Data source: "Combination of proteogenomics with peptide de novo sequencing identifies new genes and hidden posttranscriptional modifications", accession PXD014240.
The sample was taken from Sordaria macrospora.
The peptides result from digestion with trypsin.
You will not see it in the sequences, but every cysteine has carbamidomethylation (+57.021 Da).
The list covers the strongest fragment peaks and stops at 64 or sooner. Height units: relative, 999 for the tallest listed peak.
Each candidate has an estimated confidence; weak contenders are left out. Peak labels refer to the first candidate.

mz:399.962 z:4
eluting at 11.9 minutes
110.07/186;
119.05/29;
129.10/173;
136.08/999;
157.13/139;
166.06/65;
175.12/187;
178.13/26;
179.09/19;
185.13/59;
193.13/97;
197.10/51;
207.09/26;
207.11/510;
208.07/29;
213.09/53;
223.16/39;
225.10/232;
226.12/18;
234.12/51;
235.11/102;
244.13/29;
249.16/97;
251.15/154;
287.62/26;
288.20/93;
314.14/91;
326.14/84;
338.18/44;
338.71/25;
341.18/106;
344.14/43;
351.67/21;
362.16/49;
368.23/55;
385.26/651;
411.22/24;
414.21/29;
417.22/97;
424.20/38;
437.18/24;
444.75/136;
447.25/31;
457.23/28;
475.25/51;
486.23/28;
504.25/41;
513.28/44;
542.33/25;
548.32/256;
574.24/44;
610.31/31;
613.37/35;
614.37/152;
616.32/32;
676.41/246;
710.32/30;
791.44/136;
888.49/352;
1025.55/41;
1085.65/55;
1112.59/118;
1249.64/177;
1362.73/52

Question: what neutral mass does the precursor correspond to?
In daltons, 1595.819, from (m/z − 1.00728) × 4.

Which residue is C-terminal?
R (arginine).

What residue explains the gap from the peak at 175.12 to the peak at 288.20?
The residue mass of leucine or isoleucine (L/I) is 113.08, which matches the gap of 113.08.

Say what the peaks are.
y1 +R 175.12
y2 +L 288.20
y3 +P 385.26
y3²⁺ 193.13
y4 +Y 548.32
y5 +K 676.41
y5²⁺ 338.71
y6 +D 791.44
y7 +P 888.49
y7²⁺ 444.75
y8 +H 1025.55
y8²⁺ 513.28
y9 +S 1112.59
y10 +H 1249.64
y10³⁺ 417.22
y11 +L 1362.73
b2 +AY 235.11
y3-NH3 368.23
y10-H2O²⁺ 616.32
b4-H2O²⁺ 234.12
a2 207.11
int(HS-CO) 197.10
int(PD) 213.09
int(LH-CO) 223.16
int(HS) 225.10
int(DK) 244.13
int(LH) 251.15
int(LHS) 338.18
int(PDK) 341.18
int(HSH) 362.16
int(YLH) 414.21
int(SHPD) 437.18
int(PDKY) 504.25
imm(Y) 136.08

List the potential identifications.
AYLHSHPDKYPLR
Assignment confidence: confident